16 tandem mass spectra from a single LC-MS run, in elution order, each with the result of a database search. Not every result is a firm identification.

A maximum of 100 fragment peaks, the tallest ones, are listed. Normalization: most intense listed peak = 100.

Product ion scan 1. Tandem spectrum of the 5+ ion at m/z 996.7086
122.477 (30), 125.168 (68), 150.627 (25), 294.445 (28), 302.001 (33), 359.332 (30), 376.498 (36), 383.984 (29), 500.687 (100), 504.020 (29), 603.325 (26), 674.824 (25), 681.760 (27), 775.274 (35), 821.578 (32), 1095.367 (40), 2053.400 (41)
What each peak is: -
Top candidate: not identified
Neutral mass: 4978.507 Da

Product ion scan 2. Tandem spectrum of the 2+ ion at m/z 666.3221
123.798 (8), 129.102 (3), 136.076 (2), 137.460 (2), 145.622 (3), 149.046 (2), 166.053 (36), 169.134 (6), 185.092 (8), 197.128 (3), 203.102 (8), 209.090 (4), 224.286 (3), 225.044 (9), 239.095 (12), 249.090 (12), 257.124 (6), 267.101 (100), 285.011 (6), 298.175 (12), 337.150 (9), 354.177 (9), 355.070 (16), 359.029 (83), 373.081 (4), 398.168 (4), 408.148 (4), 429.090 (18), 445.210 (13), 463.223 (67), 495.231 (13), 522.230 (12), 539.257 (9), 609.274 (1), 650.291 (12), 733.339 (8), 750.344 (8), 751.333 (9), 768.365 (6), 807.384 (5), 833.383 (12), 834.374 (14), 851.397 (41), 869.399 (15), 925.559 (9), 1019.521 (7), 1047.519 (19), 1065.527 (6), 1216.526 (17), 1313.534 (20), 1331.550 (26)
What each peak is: 267.101 is y2, 463.223 is y4, 851.397 is b8-18, 166.053 is y1, 1047.519 is b10-18, 869.399 is b8, 445.210 is y4-18, 650.291 is b6-17, 522.230 is b5-17, 249.090 is y2-18, 298.175 is internal TPV, 539.257 is b5, 337.150 is b3-17, 354.177 is b3, 751.333 is b7-17, 203.102 is y2-64, 750.344 is b7-18, 169.134 is internal PV-28, 1065.527 is b10, 768.365 is b7, 257.124 is internal QQ, 209.090 is b2-17, 197.128 is internal PV
Top candidate: QPQQGQTTPVTM(ox) 98%
Formula: C54H90N16O21S
Matched intensity: 57%
Neutral mass: 1330.630 Da
Residues the ladder does not order: Q1-Q3, Q4-G5, Q6-T7, P9-V10

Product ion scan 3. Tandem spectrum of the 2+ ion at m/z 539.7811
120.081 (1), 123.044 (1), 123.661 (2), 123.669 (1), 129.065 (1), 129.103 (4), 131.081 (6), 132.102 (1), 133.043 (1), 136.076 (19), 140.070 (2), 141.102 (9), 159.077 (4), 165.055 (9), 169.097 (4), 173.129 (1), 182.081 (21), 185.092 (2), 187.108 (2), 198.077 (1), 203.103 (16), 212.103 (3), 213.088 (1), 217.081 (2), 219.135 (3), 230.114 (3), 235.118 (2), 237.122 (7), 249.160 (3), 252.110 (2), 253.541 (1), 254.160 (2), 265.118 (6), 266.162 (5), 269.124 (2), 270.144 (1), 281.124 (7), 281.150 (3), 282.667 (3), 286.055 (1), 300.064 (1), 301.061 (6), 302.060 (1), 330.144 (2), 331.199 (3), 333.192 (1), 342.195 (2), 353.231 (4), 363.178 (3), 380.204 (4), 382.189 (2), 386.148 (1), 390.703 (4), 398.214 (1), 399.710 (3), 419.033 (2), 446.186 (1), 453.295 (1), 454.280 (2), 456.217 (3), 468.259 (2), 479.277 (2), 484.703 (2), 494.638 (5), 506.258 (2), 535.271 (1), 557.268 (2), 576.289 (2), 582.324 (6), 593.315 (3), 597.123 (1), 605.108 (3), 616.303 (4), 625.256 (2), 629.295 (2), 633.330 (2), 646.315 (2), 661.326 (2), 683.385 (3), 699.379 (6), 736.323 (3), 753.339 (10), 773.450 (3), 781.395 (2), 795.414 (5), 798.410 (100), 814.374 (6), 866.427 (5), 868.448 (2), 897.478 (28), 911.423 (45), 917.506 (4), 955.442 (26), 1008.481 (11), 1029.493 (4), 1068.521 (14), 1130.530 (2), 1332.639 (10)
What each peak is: 798.410 is b7, 897.478 is b8, 182.081 is y1, 136.076 is Y immonium, 390.703 is b7-18^2, 353.231 is b3, 399.710 is b7^2, 282.667 is b5-18^2, 683.385 is b6, 281.150 is y2, 254.160 is b2, 454.280 is b4, 342.195 is b6^2, 333.192 is b6-18^2, 446.186 is internal TQTD
Top candidate: RPVTQTDVY 99%
Formula: C47H75N13O16
Matched intensity: 35%
Neutral mass: 1077.548 Da
Residues the ladder does not order: R1-P2, Q5-T6

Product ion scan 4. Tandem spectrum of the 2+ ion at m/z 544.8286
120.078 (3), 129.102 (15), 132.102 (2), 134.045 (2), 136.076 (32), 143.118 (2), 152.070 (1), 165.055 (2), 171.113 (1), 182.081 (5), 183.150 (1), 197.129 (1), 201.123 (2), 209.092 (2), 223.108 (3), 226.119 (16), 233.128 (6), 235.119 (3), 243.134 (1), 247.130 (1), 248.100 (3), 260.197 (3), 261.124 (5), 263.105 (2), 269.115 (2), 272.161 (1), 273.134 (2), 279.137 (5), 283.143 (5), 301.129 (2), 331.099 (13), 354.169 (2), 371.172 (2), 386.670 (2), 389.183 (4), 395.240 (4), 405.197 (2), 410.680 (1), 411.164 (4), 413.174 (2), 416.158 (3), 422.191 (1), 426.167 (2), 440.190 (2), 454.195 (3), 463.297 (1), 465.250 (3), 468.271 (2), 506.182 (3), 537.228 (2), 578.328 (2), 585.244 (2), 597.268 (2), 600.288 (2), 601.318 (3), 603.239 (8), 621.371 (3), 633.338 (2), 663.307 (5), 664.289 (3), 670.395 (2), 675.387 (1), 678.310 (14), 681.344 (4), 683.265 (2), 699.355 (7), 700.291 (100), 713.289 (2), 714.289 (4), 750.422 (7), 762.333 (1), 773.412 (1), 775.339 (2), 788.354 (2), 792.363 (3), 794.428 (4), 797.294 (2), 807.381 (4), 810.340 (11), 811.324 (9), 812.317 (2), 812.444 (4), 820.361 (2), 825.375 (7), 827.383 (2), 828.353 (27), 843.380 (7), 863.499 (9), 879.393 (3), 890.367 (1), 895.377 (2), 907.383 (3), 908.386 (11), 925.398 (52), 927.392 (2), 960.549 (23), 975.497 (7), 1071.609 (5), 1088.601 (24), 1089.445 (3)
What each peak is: 136.076 is Y immonium, 960.549 is y8, 863.499 is y7, 182.081 is y1, 621.371 is y5
Top candidate: KPLEAVLRY 85%
Formula: C51H85N13O13
Matched intensity: 12%
Neutral mass: 1087.643 Da
Residues the ladder does not order: L3-E4, A5-R8

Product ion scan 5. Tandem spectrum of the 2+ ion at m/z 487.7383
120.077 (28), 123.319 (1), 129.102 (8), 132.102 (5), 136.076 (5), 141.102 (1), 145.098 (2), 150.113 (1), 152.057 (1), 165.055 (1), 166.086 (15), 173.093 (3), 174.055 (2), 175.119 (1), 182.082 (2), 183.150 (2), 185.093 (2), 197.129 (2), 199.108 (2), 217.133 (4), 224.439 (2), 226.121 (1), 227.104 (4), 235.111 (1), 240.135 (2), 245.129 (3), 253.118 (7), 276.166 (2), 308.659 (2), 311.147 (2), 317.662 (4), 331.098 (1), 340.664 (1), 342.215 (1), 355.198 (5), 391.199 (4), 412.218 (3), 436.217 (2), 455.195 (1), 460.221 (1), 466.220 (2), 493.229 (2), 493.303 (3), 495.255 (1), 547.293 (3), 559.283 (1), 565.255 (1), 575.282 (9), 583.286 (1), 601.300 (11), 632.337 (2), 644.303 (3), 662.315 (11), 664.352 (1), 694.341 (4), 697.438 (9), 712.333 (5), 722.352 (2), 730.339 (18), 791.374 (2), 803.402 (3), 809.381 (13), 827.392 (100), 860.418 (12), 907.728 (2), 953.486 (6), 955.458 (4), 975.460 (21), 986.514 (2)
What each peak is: 827.392 is y7, 730.339 is y6, 166.086 is y1, 809.381 is b7, 601.300 is y5, 662.315 is internal PEKGYS, 575.282 is internal PEKGY, 253.118 is y2, 355.198 is internal PEK, 136.076 is Y immonium, 712.333 is y6-18, 217.133 is a2, 227.104 is internal PE, 412.218 is internal PEKG, 245.129 is b2, 722.352 is b6, 791.374 is b7-18, 436.217 is internal KGYS, 199.108 is internal PE-28, 583.286 is y5-18, 559.283 is b5, 235.111 is y2-18, 455.195 is y4-18
Top candidate: FPEKGYSF 98%
Formula: C48H63N9O13
Matched intensity: 57%
Neutral mass: 973.462 Da
Residues the ladder does not order: K4-G5

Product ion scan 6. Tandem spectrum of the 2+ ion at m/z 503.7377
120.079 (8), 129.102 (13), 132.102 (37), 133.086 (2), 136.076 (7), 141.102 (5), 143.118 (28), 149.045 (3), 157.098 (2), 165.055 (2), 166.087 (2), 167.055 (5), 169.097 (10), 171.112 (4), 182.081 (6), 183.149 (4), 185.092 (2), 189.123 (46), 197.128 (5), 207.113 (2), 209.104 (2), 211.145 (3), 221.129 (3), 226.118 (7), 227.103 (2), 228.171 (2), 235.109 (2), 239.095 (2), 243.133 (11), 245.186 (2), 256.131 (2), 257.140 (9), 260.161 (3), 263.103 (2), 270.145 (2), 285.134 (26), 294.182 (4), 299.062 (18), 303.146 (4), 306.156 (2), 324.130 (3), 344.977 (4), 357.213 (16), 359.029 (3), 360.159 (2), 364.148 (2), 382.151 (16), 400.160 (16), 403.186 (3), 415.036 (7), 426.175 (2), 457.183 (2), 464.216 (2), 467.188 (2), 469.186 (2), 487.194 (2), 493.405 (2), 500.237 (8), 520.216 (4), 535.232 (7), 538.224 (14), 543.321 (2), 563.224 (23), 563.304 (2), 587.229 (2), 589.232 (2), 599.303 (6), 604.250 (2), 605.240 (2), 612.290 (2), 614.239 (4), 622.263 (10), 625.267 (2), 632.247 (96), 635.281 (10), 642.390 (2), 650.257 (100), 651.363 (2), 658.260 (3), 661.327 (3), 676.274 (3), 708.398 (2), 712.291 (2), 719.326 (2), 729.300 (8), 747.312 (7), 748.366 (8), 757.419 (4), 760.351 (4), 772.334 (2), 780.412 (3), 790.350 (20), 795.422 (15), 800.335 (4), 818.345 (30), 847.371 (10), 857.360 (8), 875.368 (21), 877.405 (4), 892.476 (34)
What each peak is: 650.257 is b5, 632.247 is b5-18, 189.123 is y2, 132.102 is y1, 818.345 is b7, 285.134 is b2, 563.224 is b4, 875.368 is b8, 790.350 is a7, 400.160 is b3, 382.151 is b3-18, 357.213 is y4, 169.097 is internal PA, 847.371 is a8, 622.263 is a5, 257.140 is a2, 120.079 is F immonium, 857.360 is b8-18, 729.300 is b6-18, 747.312 is b6, 535.232 is a4, 136.076 is Y immonium, 226.118 is internal PAG, 141.102 is internal PA-28, 171.112 is y2-18, 800.335 is b7-18, 260.161 is y3, 235.109 is internal FD-28, 185.092 is internal SP, 157.098 is internal SP-28, 263.103 is internal FD, 256.131 is internal SPA
Top candidate: HFDYSPAGL 99%
Formula: C47H63N11O14
Matched intensity: 64%
Neutral mass: 1005.461 Da
Residues the ladder does not order: H1-F2

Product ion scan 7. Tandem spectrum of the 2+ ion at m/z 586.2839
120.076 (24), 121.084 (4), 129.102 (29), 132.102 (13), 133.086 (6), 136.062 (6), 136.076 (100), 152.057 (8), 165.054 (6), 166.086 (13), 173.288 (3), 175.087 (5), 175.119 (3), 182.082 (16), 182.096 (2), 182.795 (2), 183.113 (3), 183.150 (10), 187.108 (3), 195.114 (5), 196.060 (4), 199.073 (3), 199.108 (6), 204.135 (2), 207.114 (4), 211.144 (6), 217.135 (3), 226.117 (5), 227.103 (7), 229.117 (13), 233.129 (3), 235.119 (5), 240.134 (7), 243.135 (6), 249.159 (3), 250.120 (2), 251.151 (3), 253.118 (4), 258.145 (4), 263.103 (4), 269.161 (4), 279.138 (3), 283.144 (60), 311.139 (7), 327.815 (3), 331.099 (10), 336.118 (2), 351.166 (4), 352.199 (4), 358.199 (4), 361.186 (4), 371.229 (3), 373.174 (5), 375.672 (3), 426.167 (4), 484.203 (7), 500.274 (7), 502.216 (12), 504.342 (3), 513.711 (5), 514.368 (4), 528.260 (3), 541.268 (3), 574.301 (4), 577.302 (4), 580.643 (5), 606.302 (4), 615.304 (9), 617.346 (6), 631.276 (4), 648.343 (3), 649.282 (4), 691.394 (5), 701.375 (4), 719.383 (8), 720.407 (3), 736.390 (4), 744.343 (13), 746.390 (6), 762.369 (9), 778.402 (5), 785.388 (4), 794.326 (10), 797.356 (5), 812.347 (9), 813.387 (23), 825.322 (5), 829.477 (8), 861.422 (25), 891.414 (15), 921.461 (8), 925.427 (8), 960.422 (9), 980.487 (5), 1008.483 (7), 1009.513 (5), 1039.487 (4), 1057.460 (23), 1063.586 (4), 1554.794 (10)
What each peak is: 136.076 is Y immonium, 283.144 is a2, 861.422 is y7, 229.117 is y2-18, 502.216 is internal DEKE, 794.326 is b6-18, 812.347 is b6, 925.427 is b7, 1008.483 is y8, 311.139 is b2, 500.274 is internal EKEL, 746.390 is y6, 617.346 is y5, 373.174 is internal DEK, 426.167 is b3, 371.229 is internal KEL
Top candidate: YFDEKELEV 98%
Formula: C54H78N10O19
Matched intensity: 35%
Neutral mass: 1170.553 Da
Residues the ladder does not order: K5-E6, E8-V9

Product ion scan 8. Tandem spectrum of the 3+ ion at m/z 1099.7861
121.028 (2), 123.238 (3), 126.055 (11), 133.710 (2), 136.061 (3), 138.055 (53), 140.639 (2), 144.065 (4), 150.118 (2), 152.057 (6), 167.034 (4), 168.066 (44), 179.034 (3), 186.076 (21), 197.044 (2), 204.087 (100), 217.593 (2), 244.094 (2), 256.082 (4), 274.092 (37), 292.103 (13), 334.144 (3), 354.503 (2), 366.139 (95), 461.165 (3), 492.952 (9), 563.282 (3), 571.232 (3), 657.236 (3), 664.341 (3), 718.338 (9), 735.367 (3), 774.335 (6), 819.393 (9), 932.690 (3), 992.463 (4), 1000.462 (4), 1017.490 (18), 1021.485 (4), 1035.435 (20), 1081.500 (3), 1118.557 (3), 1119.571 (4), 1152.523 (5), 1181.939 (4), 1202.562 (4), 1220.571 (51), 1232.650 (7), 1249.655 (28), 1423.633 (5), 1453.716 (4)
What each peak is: -
Top candidate: no reliable match
Neutral mass: 3296.336 Da

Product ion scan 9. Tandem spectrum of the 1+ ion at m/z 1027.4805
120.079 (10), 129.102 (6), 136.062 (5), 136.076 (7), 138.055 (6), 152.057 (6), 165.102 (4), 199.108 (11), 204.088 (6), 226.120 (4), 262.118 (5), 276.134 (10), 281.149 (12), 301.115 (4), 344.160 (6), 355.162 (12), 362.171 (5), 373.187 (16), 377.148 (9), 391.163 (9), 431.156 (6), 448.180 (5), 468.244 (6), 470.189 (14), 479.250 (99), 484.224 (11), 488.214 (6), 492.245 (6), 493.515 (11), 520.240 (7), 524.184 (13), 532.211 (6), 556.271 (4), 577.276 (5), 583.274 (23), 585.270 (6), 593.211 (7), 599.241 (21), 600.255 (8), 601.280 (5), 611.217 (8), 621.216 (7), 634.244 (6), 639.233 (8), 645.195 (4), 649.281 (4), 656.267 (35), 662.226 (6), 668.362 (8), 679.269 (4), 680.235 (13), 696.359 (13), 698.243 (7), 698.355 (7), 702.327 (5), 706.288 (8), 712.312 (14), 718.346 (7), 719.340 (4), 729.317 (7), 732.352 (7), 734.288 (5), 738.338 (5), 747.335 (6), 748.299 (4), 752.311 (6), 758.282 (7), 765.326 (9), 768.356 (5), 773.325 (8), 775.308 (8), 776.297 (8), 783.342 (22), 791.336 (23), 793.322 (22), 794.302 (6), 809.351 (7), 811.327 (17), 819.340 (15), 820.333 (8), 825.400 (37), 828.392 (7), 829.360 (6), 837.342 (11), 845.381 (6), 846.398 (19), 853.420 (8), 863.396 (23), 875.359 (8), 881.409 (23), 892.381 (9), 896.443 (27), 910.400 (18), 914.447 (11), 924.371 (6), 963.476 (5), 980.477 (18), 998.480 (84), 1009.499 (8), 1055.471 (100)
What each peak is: 793.322 is b7-18, 846.398 is b8-64, 910.400 is b8, 811.327 is b7, 680.235 is b6-18, 524.184 is b4, 120.079 is F immonium, 377.148 is b3, 892.381 is b8-18, 611.217 is b5, 698.243 is b6, 593.211 is b5-18, 794.302 is b7-17, 747.335 is b7-64, 634.244 is b6-64, 963.476 is prec-64, 262.118 is b2
Top candidate: NFDM(ox)SSLVV 90%
Formula: C44H70N10O16S
Matched intensity: 15%
Neutral mass: 1026.473 Da
Residues the ladder does not order: N1-F2

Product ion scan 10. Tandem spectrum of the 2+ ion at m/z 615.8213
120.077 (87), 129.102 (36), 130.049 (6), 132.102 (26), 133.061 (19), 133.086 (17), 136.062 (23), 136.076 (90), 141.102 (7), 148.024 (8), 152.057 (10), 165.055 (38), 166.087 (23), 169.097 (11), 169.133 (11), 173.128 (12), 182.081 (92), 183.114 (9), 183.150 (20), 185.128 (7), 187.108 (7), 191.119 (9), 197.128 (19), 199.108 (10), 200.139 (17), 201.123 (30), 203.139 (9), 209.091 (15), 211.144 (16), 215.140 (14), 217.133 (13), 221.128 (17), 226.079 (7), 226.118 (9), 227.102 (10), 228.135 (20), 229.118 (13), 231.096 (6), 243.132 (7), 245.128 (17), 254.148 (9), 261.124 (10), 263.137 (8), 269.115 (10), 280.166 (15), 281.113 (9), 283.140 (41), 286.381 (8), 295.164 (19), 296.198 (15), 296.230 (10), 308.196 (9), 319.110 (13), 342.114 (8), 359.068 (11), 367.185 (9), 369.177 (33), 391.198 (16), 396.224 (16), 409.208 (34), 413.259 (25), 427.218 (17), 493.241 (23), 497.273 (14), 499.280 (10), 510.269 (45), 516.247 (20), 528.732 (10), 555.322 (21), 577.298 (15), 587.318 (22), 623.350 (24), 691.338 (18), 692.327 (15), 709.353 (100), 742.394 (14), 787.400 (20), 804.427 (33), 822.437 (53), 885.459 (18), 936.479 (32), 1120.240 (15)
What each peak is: 709.353 is b7, 182.081 is y1, 136.076 is Y immonium, 822.437 is b8, 510.269 is internal PANIN, 283.140 is internal PAN, 409.208 is y3, 804.427 is y7, 936.479 is b9, 623.350 is internal PANINL, 787.400 is y7-17, 295.164 is y2, 691.338 is b7-18, 427.218 is b4, 396.224 is internal PANI, 391.198 is y3-18, 209.091 is b2-18, 692.327 is b7-17, 577.298 is b6-18, 199.108 is a2, 227.102 is b2
Top candidate: EPVTPANINLY 95%
Formula: C56H87N13O18
Matched intensity: 42%
Neutral mass: 1229.628 Da
Residues the ladder does not order: E1-P2, V3-T4, P5-N7

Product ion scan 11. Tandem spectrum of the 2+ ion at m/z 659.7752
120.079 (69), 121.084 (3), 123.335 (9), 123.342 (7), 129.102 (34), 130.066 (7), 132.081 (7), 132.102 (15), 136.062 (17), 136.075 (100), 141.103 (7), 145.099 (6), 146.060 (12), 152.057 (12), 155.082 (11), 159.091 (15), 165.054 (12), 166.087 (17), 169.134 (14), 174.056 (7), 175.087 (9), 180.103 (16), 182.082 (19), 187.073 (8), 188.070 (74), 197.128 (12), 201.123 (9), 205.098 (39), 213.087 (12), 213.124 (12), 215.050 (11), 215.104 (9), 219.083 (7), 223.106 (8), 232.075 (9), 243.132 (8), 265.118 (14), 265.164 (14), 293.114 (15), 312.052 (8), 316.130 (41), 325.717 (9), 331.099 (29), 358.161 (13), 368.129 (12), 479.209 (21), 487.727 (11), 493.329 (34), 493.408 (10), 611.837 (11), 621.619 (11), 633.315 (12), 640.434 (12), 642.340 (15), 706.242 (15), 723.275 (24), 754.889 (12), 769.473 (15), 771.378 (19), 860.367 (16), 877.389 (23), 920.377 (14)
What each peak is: -
Top candidate: no reliable match
Neutral mass: 1317.536 Da

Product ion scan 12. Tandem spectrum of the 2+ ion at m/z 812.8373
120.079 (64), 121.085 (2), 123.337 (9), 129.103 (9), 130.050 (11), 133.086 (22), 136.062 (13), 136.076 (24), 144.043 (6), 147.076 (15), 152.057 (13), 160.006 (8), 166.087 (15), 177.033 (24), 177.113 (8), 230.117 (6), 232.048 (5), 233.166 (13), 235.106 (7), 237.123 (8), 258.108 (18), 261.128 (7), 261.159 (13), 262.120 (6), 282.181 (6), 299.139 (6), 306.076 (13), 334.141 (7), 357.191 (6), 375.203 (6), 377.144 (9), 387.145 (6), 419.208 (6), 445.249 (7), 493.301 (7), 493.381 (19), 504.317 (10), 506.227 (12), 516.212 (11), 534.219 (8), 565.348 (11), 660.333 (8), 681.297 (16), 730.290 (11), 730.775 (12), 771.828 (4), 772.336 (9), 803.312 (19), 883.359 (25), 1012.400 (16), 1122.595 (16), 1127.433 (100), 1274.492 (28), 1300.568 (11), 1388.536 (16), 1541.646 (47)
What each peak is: 1127.433 is b9, 120.079 is F immonium, 1274.492 is b10, 883.359 is b7, 1388.536 is b11, 681.297 is b5, 1012.400 is b8, 166.087 is y1, 730.290 is b12^2, 377.144 is internal DFN, 237.123 is y2, 334.141 is y3-17, 419.208 is b3
Top candidate: RFDFDSDEDFNAF 99%
Formula: C73H93N17O26
Matched intensity: 40%
Neutral mass: 1623.660 Da
Residues the ladder does not order: R1-D3, F4-D5, S6-D7

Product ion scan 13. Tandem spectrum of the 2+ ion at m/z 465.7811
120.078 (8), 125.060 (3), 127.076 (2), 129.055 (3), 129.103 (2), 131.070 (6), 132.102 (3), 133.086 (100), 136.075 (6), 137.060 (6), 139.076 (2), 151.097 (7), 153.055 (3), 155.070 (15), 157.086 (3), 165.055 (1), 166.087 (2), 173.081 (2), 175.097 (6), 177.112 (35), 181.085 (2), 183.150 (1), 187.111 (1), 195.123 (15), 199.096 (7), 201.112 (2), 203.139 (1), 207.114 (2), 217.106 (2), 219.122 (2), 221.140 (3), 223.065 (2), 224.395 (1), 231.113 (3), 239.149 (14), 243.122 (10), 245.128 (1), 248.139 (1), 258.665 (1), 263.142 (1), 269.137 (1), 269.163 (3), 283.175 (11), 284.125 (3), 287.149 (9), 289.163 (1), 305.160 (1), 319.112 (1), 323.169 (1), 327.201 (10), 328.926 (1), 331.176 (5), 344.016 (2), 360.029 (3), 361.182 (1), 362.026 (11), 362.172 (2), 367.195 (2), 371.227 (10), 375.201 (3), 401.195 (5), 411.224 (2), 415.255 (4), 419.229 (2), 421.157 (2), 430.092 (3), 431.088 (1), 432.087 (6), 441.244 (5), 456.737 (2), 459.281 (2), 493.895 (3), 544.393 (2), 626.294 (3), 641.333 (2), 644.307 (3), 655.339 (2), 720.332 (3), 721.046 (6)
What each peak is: -
Top candidate: no reliable match
Neutral mass: 929.548 Da

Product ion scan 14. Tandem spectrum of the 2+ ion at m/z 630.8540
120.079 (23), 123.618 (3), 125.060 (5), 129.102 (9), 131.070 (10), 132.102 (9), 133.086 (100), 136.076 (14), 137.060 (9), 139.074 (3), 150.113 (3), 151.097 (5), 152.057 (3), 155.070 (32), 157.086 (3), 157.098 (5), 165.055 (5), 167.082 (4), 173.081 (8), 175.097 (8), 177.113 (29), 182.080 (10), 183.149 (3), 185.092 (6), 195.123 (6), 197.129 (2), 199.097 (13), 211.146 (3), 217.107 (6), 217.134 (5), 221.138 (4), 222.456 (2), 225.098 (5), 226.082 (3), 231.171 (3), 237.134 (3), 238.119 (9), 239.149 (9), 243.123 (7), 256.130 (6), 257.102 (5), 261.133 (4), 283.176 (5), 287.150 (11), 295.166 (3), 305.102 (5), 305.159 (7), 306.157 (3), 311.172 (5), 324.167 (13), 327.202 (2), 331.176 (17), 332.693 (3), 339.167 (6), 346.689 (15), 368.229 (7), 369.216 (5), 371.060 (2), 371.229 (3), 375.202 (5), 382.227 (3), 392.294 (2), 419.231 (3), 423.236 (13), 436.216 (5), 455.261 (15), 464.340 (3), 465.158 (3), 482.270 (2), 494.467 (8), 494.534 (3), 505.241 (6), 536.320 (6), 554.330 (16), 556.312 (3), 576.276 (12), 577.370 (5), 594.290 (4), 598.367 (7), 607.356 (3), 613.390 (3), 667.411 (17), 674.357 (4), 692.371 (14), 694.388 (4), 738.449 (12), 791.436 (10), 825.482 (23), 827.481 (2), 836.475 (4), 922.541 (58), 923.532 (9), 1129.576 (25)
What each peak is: 922.541 is y9, 825.482 is y8, 667.411 is y6, 554.330 is y5, 455.261 is y4, 324.167 is internal VSH, 423.236 is internal VSHV, 576.276 is b6-18, 738.449 is y7, 132.102 is y1, 238.119 is internal PSA-18, 368.229 is y3, 256.130 is internal PSA, 505.241 is b5-18, 339.167 is b3, 536.320 is y5-18, 311.172 is a3, 369.216 is internal LPSA, 436.216 is b4, 594.290 is b6, 226.082 is b2, 371.229 is internal SALV, 231.171 is y2, 306.157 is internal VSH-18
Top candidate: (pyro)-QNLPSALVSHVL 99%
Formula: C57H93N15O17
Matched intensity: 31%
Neutral mass: 1259.693 Da
Residues the ladder does not order: Q1-N2

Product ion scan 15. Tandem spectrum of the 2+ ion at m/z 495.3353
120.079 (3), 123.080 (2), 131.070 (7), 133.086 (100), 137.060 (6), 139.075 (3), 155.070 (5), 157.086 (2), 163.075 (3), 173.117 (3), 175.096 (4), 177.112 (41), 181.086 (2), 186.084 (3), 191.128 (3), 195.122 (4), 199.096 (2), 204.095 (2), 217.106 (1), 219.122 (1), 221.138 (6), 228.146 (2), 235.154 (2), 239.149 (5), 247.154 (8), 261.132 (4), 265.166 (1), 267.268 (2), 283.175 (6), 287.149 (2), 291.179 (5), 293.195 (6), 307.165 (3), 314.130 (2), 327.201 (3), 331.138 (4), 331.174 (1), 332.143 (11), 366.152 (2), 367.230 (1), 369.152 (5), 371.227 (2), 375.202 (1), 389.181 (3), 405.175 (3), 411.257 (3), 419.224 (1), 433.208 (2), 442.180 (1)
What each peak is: -
Top candidate: unknown
Neutral mass: 988.656 Da

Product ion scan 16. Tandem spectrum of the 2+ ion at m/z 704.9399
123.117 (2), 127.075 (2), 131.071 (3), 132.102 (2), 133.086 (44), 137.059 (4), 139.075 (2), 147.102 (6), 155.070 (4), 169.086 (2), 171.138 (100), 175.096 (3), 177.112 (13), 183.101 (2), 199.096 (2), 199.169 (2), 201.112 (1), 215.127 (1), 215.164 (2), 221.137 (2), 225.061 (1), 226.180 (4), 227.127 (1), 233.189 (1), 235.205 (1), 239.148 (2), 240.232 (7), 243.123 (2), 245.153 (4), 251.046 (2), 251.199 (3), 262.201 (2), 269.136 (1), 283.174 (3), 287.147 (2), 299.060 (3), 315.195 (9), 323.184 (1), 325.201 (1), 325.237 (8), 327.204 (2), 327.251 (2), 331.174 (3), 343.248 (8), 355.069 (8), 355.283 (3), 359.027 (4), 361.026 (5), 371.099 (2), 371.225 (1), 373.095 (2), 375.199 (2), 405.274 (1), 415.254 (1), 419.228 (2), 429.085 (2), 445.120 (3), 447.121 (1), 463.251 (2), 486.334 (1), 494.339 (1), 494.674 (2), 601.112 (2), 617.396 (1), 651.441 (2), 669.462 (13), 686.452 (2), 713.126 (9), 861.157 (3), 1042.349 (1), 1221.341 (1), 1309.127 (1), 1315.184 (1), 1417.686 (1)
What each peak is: -
Top candidate: unknown
Neutral mass: 1407.865 Da

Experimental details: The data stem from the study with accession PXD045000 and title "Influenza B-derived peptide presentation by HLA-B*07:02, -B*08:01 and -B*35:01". The sample derives from Homo sapiens. Experimental condition: strain: C1R.B*35:01; material: B-lymphoblastoid cells; genotype: transfected with HLA-B*35:01; treatment: uninfected; extract: HLA class I peptides immunopurified with W6/32 antibody; fraction: pool 9. The peptides under study were measured in the absence of a protease digestion step. Measurements were performed with Q Exactive as the instrument.